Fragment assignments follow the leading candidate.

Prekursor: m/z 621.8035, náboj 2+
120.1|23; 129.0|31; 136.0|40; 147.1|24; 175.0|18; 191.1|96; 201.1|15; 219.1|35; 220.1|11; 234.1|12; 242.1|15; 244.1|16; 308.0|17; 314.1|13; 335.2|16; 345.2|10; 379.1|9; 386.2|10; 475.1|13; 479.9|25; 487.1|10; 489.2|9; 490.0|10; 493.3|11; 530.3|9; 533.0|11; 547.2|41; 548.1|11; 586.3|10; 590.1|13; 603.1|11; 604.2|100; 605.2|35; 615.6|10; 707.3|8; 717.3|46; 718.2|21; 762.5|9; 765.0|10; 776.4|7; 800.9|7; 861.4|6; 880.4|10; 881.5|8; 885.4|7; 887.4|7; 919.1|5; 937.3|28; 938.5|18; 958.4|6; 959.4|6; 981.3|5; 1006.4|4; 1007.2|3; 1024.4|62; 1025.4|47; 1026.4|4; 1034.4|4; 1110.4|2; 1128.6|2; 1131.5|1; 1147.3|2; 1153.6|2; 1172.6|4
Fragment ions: y1+ 147.1, y2+ 234.1, y3+ 335.2, y5+ 547.2, y6+ 604.2, y7+ 717.3, y8+ 880.4, y9+ 937.3, y10+ 1024.4, b2+ 219.1, y1-H2O+ 129.0, y10-H2O+ 1006.4, b2-H2O+ 201.1, b4-H2O+ 345.2, b8-NH3+ 776.4, a2+ 191.1, a10+ 981.3, y11++ or y6-H2O+ 586.3, imm(F) 120.1, imm(Y) 136.0, y5+ M+1 548.1, y6+ M+1 605.2, y7+ M+1 718.2, y9+ M+1 938.5, y10-H2O+ M+1 1007.2, y10+ M+1 1025.4
Peptide call: AFSGYLGPDTSK, probability 99%
Modified residues: none; Formula: C56H83N13O19; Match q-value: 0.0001; Residues the ladder does not order: A1-F2, P8-D9

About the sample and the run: Sample source (organism): Xenopus laevis. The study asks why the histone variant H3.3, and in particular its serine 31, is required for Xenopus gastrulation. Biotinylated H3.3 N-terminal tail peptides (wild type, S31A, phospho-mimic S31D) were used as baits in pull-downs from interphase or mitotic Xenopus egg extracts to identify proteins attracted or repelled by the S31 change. Experimental condition: material: egg extract; extract: biotinylated H3.3 N-terminal tail peptide pull-down, streptavidin beads. Peptides were produced with trypsin as the protease. Mass spectrometer: Orbitrap Fusion. Fragmentation method: HCD. Low-resolution MS/MS; allow 0.5 m/z on fragment masses.